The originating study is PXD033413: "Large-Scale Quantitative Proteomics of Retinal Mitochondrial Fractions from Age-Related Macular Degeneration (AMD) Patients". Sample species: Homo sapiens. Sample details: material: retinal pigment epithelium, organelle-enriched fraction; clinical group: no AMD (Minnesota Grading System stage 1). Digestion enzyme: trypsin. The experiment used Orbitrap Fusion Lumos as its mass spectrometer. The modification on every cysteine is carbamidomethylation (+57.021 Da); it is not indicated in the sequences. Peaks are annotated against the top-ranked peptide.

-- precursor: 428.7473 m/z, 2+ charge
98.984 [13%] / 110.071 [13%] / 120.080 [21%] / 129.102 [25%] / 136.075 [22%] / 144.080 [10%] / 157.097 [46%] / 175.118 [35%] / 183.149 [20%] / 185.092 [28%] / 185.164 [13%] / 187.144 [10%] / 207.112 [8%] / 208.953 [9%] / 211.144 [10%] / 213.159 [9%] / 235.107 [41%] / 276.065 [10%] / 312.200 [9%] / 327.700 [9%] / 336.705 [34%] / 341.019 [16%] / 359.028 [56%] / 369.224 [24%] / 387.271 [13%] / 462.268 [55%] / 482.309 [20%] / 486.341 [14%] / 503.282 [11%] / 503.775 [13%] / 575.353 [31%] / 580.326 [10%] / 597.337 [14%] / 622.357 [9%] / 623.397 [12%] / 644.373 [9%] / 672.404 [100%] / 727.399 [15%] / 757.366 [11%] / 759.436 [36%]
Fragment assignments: y1 175.12, y4 462.27, y5 575.35, y6 672.40, y6++ 336.71, y7 759.44, b2 185.09, y6-H2O++ 327.70, a2 157.10, PL-CO internal 183.15, PL internal 211.14
Best hit: PSPLTSVR
Match confidence: 0.99
Next best: nothing close
Mods: none
Precursor mass error: -1.6 ppm
Backbone bonds with an ion: 5 of 7
Neutral mass: 855.480 Da